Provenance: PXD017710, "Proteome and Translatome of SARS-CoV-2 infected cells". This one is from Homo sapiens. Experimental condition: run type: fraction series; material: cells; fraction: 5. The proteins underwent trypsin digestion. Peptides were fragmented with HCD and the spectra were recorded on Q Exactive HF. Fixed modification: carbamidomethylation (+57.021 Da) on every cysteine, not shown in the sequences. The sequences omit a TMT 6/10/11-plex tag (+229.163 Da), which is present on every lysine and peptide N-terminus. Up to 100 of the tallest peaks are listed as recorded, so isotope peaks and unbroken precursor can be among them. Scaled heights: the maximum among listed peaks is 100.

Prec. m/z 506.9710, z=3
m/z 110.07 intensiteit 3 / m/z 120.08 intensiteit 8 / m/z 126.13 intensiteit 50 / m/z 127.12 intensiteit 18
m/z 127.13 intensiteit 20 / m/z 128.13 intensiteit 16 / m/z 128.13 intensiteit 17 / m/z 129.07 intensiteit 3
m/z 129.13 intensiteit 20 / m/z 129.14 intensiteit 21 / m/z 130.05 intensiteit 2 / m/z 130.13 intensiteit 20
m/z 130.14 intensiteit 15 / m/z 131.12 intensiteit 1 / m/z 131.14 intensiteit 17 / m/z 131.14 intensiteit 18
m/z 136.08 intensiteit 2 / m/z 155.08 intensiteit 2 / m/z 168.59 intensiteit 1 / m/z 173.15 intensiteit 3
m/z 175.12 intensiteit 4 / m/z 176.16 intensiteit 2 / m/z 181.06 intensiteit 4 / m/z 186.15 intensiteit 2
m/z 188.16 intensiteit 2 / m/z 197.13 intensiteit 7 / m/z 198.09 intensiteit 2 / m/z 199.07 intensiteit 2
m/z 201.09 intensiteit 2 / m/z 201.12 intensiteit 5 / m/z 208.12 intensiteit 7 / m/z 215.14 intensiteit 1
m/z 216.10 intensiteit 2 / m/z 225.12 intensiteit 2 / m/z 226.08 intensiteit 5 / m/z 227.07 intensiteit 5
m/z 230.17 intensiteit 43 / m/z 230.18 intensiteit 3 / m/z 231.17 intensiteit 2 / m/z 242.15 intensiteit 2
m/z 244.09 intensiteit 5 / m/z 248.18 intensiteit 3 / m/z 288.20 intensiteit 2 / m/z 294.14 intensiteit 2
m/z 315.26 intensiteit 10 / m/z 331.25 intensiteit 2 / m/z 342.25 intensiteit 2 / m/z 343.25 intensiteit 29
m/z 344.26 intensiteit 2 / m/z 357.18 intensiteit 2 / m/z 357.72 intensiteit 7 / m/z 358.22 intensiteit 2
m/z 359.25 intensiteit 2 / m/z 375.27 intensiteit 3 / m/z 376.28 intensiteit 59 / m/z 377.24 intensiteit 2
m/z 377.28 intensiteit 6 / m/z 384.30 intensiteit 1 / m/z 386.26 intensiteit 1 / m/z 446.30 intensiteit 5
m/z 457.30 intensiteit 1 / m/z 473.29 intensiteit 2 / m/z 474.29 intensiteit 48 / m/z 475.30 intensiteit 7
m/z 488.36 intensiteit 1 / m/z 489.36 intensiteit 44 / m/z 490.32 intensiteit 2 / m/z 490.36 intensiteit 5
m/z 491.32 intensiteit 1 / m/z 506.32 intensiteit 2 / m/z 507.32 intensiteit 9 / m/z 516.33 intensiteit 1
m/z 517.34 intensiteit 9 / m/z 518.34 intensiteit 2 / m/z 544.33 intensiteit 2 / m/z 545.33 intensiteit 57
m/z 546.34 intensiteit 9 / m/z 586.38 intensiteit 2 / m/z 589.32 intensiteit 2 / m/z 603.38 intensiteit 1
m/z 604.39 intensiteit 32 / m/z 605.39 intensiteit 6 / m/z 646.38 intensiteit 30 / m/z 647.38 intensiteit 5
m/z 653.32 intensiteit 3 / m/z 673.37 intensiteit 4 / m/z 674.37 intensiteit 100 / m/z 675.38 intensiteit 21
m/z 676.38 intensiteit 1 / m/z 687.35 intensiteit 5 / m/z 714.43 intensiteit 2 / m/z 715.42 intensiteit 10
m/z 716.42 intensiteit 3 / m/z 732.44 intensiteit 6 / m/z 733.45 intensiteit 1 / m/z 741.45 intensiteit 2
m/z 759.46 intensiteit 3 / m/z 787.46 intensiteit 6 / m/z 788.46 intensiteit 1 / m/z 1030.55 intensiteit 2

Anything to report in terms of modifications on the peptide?
No reportable modification.

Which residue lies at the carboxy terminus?
Lysine, written K.

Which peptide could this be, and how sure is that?
LMAEIQDLK
Confidence: 99%

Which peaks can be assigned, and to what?
reporter ion 126.13, reporter ion 127.12, reporter ion 127.13, reporter ion 128.13, reporter ion 128.13, reporter ion 129.13, reporter ion 129.14, reporter ion 130.13, reporter ion 130.14, reporter ion 131.14, reporter ion 131.14, internal-AE 201.09, internal-QD-28 216.10, intact tag 230.17, intact tag+i 231.17, internal-IQ 242.15, internal-QD 244.09, a1 315.26, b1 343.25, b1+i 344.26, internal-IQD 357.18, y4-18^2 357.72, y4-18^2+i 358.22, y1-17 359.25, y1 376.28, y1+i 377.28, a2 446.30, b2 474.29, b2+i 475.30, y2 489.36, y2+i 490.36, a3 517.34, a3+i 518.34, b3 545.33, b3+i 546.34, y3-18 586.38, y3 604.39, y3+i 605.39, a4 646.38, a4+i 647.38, b4 674.37, b4+i 675.38, b4+2i 676.38, y4-18 714.43, y4-17 715.42, y4-17+i 716.42, y4 732.44, y4+i 733.45, a5 759.46, b5 787.46, b5+i 788.46, b7 1030.55

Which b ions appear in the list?
b1, b2, b3, b4, b5 and b7.

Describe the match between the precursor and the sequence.
The calculated value is m/z 506.9704, and the resulting error is +1.2 ppm.

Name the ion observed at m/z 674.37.
That's b4 at m/z 674.37, in other words the first 4 residues (LMAE), charge 1+.

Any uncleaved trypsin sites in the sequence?
Count: 0.